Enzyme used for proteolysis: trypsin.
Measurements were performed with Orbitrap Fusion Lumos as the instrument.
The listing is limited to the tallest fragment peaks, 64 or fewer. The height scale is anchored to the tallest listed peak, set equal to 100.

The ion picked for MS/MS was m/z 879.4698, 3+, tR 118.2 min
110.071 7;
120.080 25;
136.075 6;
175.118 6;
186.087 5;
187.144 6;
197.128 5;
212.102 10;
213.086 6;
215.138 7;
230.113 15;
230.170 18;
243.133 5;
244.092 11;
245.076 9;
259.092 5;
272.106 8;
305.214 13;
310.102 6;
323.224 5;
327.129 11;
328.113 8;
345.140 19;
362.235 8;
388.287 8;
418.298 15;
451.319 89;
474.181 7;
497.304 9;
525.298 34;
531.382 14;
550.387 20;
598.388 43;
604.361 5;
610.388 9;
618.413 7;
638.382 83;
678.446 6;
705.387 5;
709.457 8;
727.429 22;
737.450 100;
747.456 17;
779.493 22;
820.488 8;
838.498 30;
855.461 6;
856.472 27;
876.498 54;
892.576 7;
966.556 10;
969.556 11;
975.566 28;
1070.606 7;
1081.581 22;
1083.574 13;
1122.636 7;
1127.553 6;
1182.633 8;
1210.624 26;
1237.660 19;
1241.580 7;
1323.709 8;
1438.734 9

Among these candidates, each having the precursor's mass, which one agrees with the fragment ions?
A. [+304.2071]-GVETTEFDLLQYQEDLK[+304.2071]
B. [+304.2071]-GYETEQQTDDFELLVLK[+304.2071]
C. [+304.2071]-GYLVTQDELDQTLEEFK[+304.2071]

C.

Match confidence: very high
Annotation: {"immonium F": 120.080, "immonium Y": 136.075, "internal TL-CO": 187.144, "internal TL-H2O": 197.128, "internal TQ-H2O": 212.102, "internal TL": 215.138, "internal TQ": 230.113, "internal EL": 243.133, "internal QD": 244.092, "internal DE": 245.076, "internal EE": 259.092, "whole tag": 305.214, "internal TQD-H2O": 327.129, "internal TQD": 345.140, "b1": 362.235, "y1": 451.319, "internal TQDE": 474.181, "a2": 497.304, "b2": 525.298, "y2": 598.388, "a3": 610.388, "b3": 638.382, "a4": 709.457, "y3": 727.429, "b4": 737.450, "b5-H2O": 820.488, "b5": 838.498, "y4": 856.472, "b6": 966.556, "y5": 969.556, "y6": 1070.606, "b7": 1081.581, "a8": 1182.633, "b8": 1210.624, "b9": 1323.709, "b10": 1438.734}
Likely interfering peptide: [+304.2071]-LLSEEVFDFSSGQITQVK[+304.2071]/3 at m/z 879.15, with b2 531.382, y2 550.387, b3 618.413, y3 678.446, b4 747.456, y4 779.493, b5 876.498, y5 892.576, b6 975.566, b7 1122.636, b8 1237.660